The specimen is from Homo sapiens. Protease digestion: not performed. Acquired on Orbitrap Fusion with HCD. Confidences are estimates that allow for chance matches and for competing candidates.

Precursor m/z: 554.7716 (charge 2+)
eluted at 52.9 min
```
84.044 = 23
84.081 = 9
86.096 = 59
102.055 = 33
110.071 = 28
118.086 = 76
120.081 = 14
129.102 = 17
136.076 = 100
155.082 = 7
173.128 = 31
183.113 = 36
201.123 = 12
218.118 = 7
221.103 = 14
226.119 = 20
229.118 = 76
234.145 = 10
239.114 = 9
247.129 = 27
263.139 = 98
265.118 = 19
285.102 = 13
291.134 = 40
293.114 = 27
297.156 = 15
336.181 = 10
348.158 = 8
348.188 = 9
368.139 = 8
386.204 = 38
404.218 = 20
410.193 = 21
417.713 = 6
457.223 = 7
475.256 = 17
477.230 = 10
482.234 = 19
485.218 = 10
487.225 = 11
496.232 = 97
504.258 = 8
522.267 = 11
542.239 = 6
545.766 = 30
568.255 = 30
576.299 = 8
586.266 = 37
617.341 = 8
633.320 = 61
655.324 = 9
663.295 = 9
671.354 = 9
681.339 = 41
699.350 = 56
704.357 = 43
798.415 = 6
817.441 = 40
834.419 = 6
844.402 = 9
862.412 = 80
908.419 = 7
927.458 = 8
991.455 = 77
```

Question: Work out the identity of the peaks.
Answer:
118.086,y1+
247.129,y2+
410.193,y3+
908.419,y7+
201.123,b2+
348.158,b3+
485.218,b4+
586.266,b5+
699.350,b6+
862.412,b7+
991.455,b8+
496.232,b8++
229.118,y2-H2O+
183.113,b2-H2O+
522.267,b5-CH4SO+
568.255,b5-H2O+
681.339,b6-H2O+
798.415,b7-CH4SO+
844.402,b7-H2O+
927.458,b8-CH4SO+
487.225,b8-H2O++
173.128,a2+
457.223,a4+
671.354,a6+
834.419,a7+
545.766,parent-H2O++
221.103,int HT-H2O
239.114,int HT
265.118,int YE-CO
285.102,int M[+15.9949]H
293.114,int YE
84.044,immonium E-H2O
86.096,immonium L/I
102.055,immonium E
110.071,immonium H
136.076,immonium Y

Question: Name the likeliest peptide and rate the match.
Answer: SLM[+15.9949]HTIYEV (0.99)